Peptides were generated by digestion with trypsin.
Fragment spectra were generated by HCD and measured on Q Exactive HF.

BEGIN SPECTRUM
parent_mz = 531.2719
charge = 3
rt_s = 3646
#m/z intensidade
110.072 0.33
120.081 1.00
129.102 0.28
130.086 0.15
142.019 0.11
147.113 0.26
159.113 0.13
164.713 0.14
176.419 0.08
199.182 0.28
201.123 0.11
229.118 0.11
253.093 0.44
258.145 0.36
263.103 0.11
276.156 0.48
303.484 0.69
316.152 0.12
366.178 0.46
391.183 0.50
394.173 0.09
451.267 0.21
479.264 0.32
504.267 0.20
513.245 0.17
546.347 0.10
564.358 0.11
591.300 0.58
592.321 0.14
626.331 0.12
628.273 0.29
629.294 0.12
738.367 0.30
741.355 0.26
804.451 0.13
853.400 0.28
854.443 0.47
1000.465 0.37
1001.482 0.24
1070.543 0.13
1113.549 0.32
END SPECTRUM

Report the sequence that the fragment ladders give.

Neutral mass 1590.794 Da (precursor m/z 531.2719, 3+).

The y series is read from the C-terminus and starts from water plus a proton (19.018):
y1 147.113: +128.095 = K
y2 276.156: +129.043 = E
y3 391.183: +115.027 = D
y4 504.267: +113.084 = L/I
y5 591.300: +87.033 = S
y6 738.367: +147.067 = F
y7 853.400: +115.033 = D
y8 1000.465: +147.065 = F
y9 1113.549: +113.084 = L/I
From the last y ion up to MH+: 478.25 = an unread stretch

The b-ion series, read from the N-terminus, with a start of 1.007 (one proton):
b 479.264: +478.257 = an unread stretch
b 854.443: +375.179 = an unread stretch

Combined: <478.257>LFDFSLDEK. These steps give only the mass of each gap. Each L may be isoleucine.

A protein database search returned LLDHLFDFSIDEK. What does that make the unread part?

478.257: LLDH, 478.254 by calculation
Calculated mass 1590.793 Da; observed 1590.794 Da.

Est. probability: 0.99
Fragment matches: immonium H = 110.072; immonium F = 120.081; y1-18 = 129.102; y1-17 = 130.086; y1 = 147.113; a2 = 199.182; internal SI = 201.123; internal LD = 229.118; internal DH = 253.093; y2-18 = 258.145; internal FD = 263.103; y2 = 276.156; internal SID = 316.152; internal LDH = 366.178; y3 = 391.183; a4 = 451.267; b4 = 479.264; y4 = 504.267; internal DHLF = 513.245; y5 = 591.300; y6 = 738.367; y7 = 853.400; b7 = 854.443; y8 = 1000.465; y9 = 1113.549